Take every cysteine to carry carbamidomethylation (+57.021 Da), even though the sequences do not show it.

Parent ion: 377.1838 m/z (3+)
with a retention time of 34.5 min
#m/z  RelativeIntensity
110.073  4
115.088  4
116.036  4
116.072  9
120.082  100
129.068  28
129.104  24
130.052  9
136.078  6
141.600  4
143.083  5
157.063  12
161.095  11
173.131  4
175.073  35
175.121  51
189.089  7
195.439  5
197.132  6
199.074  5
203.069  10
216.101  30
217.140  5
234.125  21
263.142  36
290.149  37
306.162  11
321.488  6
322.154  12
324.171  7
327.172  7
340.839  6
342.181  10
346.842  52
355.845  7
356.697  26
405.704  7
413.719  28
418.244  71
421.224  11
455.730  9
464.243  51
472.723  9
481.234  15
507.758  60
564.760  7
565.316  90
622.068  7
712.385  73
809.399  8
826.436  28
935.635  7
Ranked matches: {"N(deam)STNFFKDR": "99%"}
Modifications: deamidation on N1 | Calculated monoisotopic mass: 1128.5200 Da | Backbone bonds with an ion: 8 of 8 | Source protein: tRNA N(3)-cytidine methyltransferase METTL6 (METTL6, Q8TCB7)
Fragment annotation: 175.121 = y1; 290.149 = y2; 418.244 = y3; 565.316 = y4; 712.385 = y5; 356.697 = y5++; 826.436 = y6; 413.719 = y6++; 464.243 = y7++; 507.758 = y8++; 203.069 = b2; 809.399 = y6-NH3; 455.730 = y7-NH3++; 175.073 = a2; 161.095 = internal ST-CO; 189.089 = internal ST; 216.101 = internal TN; 120.082 = immonium F

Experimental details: Sample: Homo sapiens. Proteins were cut into peptides with trypsin. Frag. method: HCD.